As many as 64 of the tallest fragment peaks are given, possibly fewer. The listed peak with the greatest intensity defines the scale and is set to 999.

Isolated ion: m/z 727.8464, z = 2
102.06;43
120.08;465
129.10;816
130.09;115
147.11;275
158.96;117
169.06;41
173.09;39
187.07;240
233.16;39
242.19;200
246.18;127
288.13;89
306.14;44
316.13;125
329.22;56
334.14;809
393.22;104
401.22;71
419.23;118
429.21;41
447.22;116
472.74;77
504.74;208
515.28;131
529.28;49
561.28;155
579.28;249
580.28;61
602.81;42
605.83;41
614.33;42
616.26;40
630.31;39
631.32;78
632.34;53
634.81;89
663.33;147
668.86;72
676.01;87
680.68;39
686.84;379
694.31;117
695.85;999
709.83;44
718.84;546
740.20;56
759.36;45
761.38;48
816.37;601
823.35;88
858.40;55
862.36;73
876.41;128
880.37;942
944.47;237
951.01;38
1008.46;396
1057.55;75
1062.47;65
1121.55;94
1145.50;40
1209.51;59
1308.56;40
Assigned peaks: y1 +K = 147.11 | y2 +V = 246.18 | y3 +M(ox) = 393.22 | y5 +GE = 579.28 | y6 +D = 694.31 | y7 +E = 823.35 | y8 +G = 880.37 | y9 +K = 1008.46 | y9++ = 504.74 | y10 +L = 1121.55 | y10++ = 561.28 | y11++ +F = 634.81 | y12++ +G = 663.33 | b2 +EG = 187.07 | b3 +F = 334.14 | b4 +L = 447.22 | b6 +KG = 632.34 | b7 +E = 761.38 | b8 +D = 876.41 | b10 +GE = 1062.47 | b11 +M(ox) = 1209.51 | y1-H2O = 129.10 | y1-NH3 = 130.09 | y3-CH4SO = 329.22 | y5-CH4SO = 515.28 | y6-CH4SO = 630.31 | y7-CH4SO = 759.36 | y8-CH4SO = 816.37 | y8-H2O = 862.36 | y9-CH4SO = 944.47 | y9-CH4SO++ = 472.74 | y10-CH4SO = 1057.55 | y10-CH4SO++ = 529.28 | y11-CH4SO++ = 602.81 | y12-CH4SO++ = 631.32 | b2-H2O = 169.06 | b3-H2O = 316.13 | b4-H2O = 429.21 | b6-H2O = 614.33 | b8-H2O = 858.40 | a1 = 102.06 | a3 = 306.14 | a4 = 419.23 | precursor-CH4SO++ = 695.85 | precursor-H2O++ = 718.84 | internal LK = 242.19 | immonium F = 120.08
Rank 1: EGFLKGEDGEM(ox)VK (high)
Elemental formula: C62H99N15O23S
Mass error: +1.6 ppm
Share of listed intensity explained: 88%
Bond coverage: 11 of 12
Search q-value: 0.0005
Source protein: Caspase-14 (CASP14, P31944)
Position in protein: 92-104
Species: Homo sapiens
Observed mass: 1453.678 Da
Order not fixed by the main ion series: G9-E10

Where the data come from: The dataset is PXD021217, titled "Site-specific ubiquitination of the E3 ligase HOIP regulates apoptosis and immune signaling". The sample analysed here came from Homo sapiens. The study asks how site-specific ubiquitination of the LUBAC catalytic subunit HOIP regulates TNF-induced NF-kB signalling and apoptosis. For mass spectrometry, Myc-HOIP was expressed in HEK293T cells with or without OTULIN (wild type or catalytically inactive C129A), linear-ubiquitinated proteins were pulled down with a GST-linear TUBE, and gel regions at and above the HOIP band were digested to map HOIP ubiquitination sites. Sample details: strain: HEK293T; material: cells; extract: GST-linear TUBE pulldown, in-gel tryptic digest. Protease: trypsin. Note that the data were acquired on Q Exactive with HCD fragmentation.